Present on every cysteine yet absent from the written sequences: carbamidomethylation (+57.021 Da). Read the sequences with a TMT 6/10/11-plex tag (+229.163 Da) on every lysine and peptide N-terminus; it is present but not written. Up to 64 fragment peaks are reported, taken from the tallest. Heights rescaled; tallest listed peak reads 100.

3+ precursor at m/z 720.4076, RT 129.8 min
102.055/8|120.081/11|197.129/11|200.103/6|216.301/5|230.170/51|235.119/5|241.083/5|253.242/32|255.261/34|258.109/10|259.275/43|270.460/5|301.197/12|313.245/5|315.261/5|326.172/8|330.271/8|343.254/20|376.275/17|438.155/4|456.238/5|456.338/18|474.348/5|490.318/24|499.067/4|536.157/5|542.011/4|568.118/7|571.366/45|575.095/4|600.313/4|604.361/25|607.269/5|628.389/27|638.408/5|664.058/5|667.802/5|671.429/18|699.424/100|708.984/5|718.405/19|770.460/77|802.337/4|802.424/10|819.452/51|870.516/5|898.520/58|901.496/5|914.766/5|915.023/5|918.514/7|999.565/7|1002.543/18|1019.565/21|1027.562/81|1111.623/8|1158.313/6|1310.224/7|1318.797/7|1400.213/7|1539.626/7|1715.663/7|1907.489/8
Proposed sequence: IIN[Deamidated]GAAQEITVTNNNK
Conf.: 99%
Runners-up: none
PTMs: deamidation on N3 | Molecular formula: C87[13C]8H161N23[15N]2O31 | Precursor mass error: +0.5 ppm | Cleavages seen: 15 of 15 | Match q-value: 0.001 | Protein's organism: Mytilus galloprovincialis | Precursor neutral mass: 2158.201 Da
Annotated peaks:
y1+	376.275
y2+	490.318
y3+	604.361
y4+	718.405
y5+	819.452
y6+	918.514
y7+	1019.565
b1+	343.254
b2+	456.338
b3+	571.366
b4+	628.389
b5+	699.424
b6+	770.460
b7+	898.520
b8+	1027.562
y5-NH3+	802.424
y6-NH3+	901.496
y7-NH3+	1002.543
a1+	315.261
a5+	671.429
a8+	999.565
AQ internal	200.103
QE internal	258.109
imm. E	102.055
whole tag	230.170

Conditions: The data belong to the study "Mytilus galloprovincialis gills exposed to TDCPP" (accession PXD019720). Sample: Mytilus galloprovincialis. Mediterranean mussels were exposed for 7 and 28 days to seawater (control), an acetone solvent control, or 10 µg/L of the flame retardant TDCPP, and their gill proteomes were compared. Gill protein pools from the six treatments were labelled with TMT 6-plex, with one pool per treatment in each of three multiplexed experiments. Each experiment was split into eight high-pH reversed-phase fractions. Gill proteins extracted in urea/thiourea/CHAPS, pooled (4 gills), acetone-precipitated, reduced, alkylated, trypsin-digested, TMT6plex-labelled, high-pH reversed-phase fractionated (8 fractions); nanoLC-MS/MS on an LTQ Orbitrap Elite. The sample: run type: fraction series; material: gills; mixed conditions: control, solvent control (acetone) and TDCPP 10 µg/L at 7 and 28 days; extract: high pH reversed-phase peptide fraction; fraction: fraction 4. Digestion protease: trypsin. The instrument in this experiment was LTQ Orbitrap Elite.